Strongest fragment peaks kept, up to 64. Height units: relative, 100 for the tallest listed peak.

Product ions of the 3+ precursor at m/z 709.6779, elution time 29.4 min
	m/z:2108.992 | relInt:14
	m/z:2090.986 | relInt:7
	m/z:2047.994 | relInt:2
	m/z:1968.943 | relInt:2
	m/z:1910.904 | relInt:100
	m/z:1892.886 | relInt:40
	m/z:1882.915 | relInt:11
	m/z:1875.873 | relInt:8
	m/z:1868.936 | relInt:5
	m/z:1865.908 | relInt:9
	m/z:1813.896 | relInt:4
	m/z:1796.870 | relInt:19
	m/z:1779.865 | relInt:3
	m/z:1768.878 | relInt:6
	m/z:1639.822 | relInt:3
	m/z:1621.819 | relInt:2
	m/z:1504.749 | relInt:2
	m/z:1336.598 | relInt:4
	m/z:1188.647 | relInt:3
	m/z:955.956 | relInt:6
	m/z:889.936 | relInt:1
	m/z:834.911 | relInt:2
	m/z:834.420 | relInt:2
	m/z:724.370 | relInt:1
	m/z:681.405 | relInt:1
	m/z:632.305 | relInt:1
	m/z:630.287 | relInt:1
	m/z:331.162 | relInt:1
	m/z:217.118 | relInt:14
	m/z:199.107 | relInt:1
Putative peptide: EEQQLRELQRHGYENPT
Estimated confidence: probable
Molecular formula: C89H139N29O32
Calculated mass: 2126.0141 Da
Explained intensity: 77%
Backbone bonds with an ion: 6 of 16
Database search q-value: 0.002
Species: Homo sapiens
Neutral mass: 2126.012 Da
Order not shown by the fragments: Q3-H11, P16-T17
Peak identities: y2 = 217.118, y3 = 331.162, y15 = 1868.936, b11^2 = 724.370, b12 = 1504.749, b13^2 = 834.420, b14 = 1796.870, b15 = 1910.904, b15^2 = 955.956, y2-18 = 199.107, b14-17 = 1779.865, b14-18^2 = 889.936, b15-18 = 1892.886, a14 = 1768.878, a15 = 1882.915

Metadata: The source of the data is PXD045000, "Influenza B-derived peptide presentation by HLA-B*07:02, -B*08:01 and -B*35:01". Sample origin: Homo sapiens. The sample: strain: C1R.B*07:02; material: B-lymphoblastoid cells; genotype: transfected with HLA-B*07:02; treatment: uninfected; extract: HLA class I peptides immunopurified with W6/32 antibody; fraction: pool 2. There was no protease digestion in this experiment. MS/MS acquired on Q Exactive.